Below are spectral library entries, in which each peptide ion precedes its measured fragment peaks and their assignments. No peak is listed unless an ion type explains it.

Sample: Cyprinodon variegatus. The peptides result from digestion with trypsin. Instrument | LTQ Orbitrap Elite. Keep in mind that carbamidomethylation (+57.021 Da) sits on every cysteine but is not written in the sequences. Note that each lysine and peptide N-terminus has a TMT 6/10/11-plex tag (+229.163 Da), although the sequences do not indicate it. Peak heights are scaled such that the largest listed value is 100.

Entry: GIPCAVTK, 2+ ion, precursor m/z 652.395
230.170[100] [cleaved tag]
372.281[88] [a2]
287.192[84] [b1]
904.513[62] [y6]
400.276[49] [b2]
477.324[29] [y2]
376.276[28] [y1]
329.128[26] [PCA internal]
1303.780[26] [prec]
259.197[21] [a1]
647.427[16] [y4]
576.391[12] [y3]
728.392[12] [b5]
700.398[12] [a5]
807.457[11] [y5]
428.196[9] [PCAV internal]
827.462[9] [b6]
657.359[8] [b4]
629.364[5] [a4]
133.043[4] [C(cam) immonium]
ID confidence: high

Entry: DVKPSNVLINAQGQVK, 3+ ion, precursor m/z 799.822
1099.648[100] [b6]
1170.724[72] [a7]
1198.717[57] [b7]
230.170[46] [cleaved tag]
660.424[26] [y4]
1071.656[25] [a6]
376.276[23] [y1]
1538.924[16] [b10]
985.610[12] [b5]
475.344[11] [y2]
401.265[9] [b3^2+]
788.482[8] [y5]
801.521[7] [b3]
973.569[6] [y7]
345.199[5] [b1]
859.520[5] [y6]
771.456[5] [y5-NH3]
314.147[4] [NAQ internal]
773.531[4] [a3]
712.948[4] [b9^2+]
1086.637[3] [y8]
ID confidence: high

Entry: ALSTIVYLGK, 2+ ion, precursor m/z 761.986
230.170[100] [cleaved tag]
301.207[45] [b1]
602.372[39] [b4]
715.457[32] [b5]
709.441[27] [y4]
273.213[24] [a1]
414.291[22] [b2]
433.297[17] [y2]
376.276[17] [y1]
501.324[16] [b3]
814.518[12] [b6]
546.381[12] [y3]
584.362[11] [b4-H2O]
808.510[9] [y5]
473.329[8] [a3]
574.373[8] [a4]
136.076[7] [Y immonium]
386.297[5] [a2]
ID confidence: high

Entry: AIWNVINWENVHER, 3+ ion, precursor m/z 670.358
714.413[100] [b4]
414.291[45] [b2]
600.371[36] [b3]
230.170[30] [cleaved tag]
159.092[30] [W immonium]
301.208[28] [b1]
813.481[24] [b5]
1083.495[19] [y8]
686.416[18] [a4]
783.370[14] [y6]
175.119[12] [y1]
424.193[12] [y3-NH3]
110.071[10] [H immonium]
969.445[9] [y7]
386.296[9] [a2]
654.333[8] [y5]
441.222[8] [y3]
785.485[7] [a5]
301.131[7] [WN internal]
637.305[6] [y5-NH3]
273.135[6] [WN-CO internal]
540.289[6] [y4]
304.162[6] [y2]
273.213[6] [a1]
572.377[6] [a3]
267.110[5] [HE internal]
1196.580[5] [y9]
430.173[4] [NWE internal]
186.124[4] [NV-CO internal]
244.093[3] [EN internal]
480.220[3] [ENVH internal]
228.135[3] [IN internal]
926.565[3] [b6]
158.093[2] [y1-NH3]
214.119[2] [NV internal]
ID confidence: high

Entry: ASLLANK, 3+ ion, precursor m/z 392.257
388.240[100] [b2]
501.323[82] [b3]
473.328[41] [a3]
490.319[36] [y2]
230.170[33] [cleaved tag]
561.355[33] [y3]
376.276[29] [y1]
301.208[18] [b1]
360.245[18] [a2]
614.407[17] [b4]
473.292[12] [y2-NH3]
483.313[9] [b3-H2O]
586.409[7] [a4]
370.227[6] [b2-H2O]
273.212[4] [a1]
ID confidence: high

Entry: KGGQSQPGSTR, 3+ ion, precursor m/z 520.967
1560.885[100] [prec]
1044.620[55] [b6]
1016.632[52] [a6]
517.273[35] [y5]
916.557[33] [b5]
801.531[29] [a4]
230.170[29] [cleaved tag]
829.527[29] [b4]
974.466[24] [y10]
175.119[24] [y1]
500.246[17] [y5-NH3]
1198.695[14] [b8]
701.474[14] [b3]
559.433[13] [a1]
732.361[10] [y7]
1026.612[9] [b6-H2O]
158.092[8] [y1-NH3]
259.140[7] [y5^2+]
242.114[7] [PGS internal]
420.219[6] [y4]
1267.715[5] [b9-H2O]
101.070[5] [Q immonium]
628.304[5] [y6-NH3]
645.330[5] [y6]
449.779[5] [b5-H2O^2+]
112.087[4] [R-NH3 immonium]
514.963[4] [prec-H2O^3+]
403.194[3] [y4-NH3]
917.439[3] [y9]
276.167[3] [y2]
224.103[3] [PGS-H2O internal]
591.338[3] [b8-NH3^2+]
294.219[3] [b1^2+]
343.163[3] [PGST internal]
587.427[2] [b1]
346.173[2] [y3-NH3]
499.262[2] [y5-H2O]
888.567[2] [a5]
ID confidence: high